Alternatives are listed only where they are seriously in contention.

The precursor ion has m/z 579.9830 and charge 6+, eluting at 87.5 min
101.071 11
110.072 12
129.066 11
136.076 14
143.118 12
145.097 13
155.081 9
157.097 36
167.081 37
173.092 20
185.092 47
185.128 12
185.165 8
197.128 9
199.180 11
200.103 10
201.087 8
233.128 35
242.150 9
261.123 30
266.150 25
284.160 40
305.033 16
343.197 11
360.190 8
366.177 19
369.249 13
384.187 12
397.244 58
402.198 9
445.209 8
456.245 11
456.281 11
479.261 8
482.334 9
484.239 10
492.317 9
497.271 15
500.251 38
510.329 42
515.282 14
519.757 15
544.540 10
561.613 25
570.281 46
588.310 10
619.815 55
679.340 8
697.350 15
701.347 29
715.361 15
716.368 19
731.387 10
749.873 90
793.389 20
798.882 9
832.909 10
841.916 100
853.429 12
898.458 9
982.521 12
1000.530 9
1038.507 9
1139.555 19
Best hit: AGATTIAEITALGIPSVLIPSPYVTANHQEVNAR
Conf.: confident
Also possible: none close
Intensity explained: 87% | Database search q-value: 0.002 | Source protein: UDP-N-acetylglucosamine--N-acetylmuramyl-(pentapeptide) pyrophosphoryl-undecaprenol N-acetylglucosamine transferase (murG, P37585) | Position in protein: 267-300 | Protein's organism: Bacillus subtilis | Residues whose order the peaks leave open: A1-G2, A7-E8, I9-A11, L12-I14, P15-L18, E30-R34
Identified fragments: {"588.310": "y5", "716.368": "y6", "853.429": "y7", "484.239": "y8 2+", "1038.507": "y9", "519.757": "y9 2+", "1139.555": "y10", "570.281": "y10 2+", "619.815": "y11 2+", "701.347": "y12 2+", "749.873": "y13 2+", "500.251": "y13 3+", "793.389": "y14 2+", "841.916": "y15 2+", "561.613": "y15 3+", "898.458": "y16 2+", "731.387": "y20 3+", "129.066": "b2", "200.103": "b3", "402.198": "b5", "515.282": "b6", "715.361": "b8", "1000.530": "b11", "832.909": "y15-H2O 2+", "384.187": "b5-H2O", "497.271": "b6-H2O", "697.350": "b8-H2O", "982.521": "b11-H2O", "101.071": "a2", "145.097": "AT-CO internal", "155.081": "AT-H2O internal", "157.097": "PS-CO internal", "167.081": "PS-H2O internal", "173.092": "AT internal", "185.092": "PS internal", "185.128": "IA internal", "201.087": "AE internal", "233.128": "PY-CO internal", "242.150": "ALG internal", "261.123": "PY internal", "266.150": "PSV-H2O internal", "284.160": "PSV internal", "343.197": "TALG internal", "360.190": "PYV internal", "397.244": "IPSV internal", "445.209": "PSPY internal", "510.329": "PSVLI internal", "110.072": "immonium H", "136.076": "immonium Y"}

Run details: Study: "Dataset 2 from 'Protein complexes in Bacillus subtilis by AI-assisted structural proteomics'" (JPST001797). The sample was sourced from Bacillus subtilis subsp. subtilis str. 168. In-cell DSSO crosslinking, lysis, insoluble debris fraction, tryptic digestion, SCX enrichment/fractionation then peptide SEC; LC-MS/MS on Q Exactive HF with Ultimate 3000 UHPLC. Recorded for this sample: strain: 168; material: cell debris (insoluble fraction); treatment: in-cell crosslinking with DSSO; fraction: SCX 2, SEC 6. Digestion: trypsin. MS instrument: Q Exactive HF.